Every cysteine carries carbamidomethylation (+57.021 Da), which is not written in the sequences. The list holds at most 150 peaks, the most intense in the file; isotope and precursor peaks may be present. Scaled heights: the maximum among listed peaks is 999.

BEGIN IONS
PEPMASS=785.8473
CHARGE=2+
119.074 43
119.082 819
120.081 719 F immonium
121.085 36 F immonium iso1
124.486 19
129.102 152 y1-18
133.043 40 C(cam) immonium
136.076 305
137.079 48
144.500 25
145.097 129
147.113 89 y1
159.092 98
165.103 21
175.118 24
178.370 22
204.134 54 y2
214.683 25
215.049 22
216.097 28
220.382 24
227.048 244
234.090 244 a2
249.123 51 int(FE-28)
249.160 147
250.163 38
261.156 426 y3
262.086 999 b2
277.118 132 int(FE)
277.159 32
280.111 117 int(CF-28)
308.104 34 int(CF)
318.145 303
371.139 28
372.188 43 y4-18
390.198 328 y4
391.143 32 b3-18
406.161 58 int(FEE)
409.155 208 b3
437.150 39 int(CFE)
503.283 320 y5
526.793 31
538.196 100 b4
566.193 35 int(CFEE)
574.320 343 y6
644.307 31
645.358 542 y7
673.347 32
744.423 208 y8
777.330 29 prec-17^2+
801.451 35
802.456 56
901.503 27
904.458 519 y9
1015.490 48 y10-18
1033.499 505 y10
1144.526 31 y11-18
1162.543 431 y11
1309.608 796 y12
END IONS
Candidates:
- TCFEECVAALEGGK (0.99)
Formula: C65H103N17O24S2
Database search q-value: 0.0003
Protein's organism: Nematostella vectensis

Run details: The biological material was derived from Nematostella vectensis. The proteins had been digested by trypsin. Note that the instrument was Q Exactive. Multiply charged fragments may be listed at their singly charged m/z, since the data were charge-deconvoluted.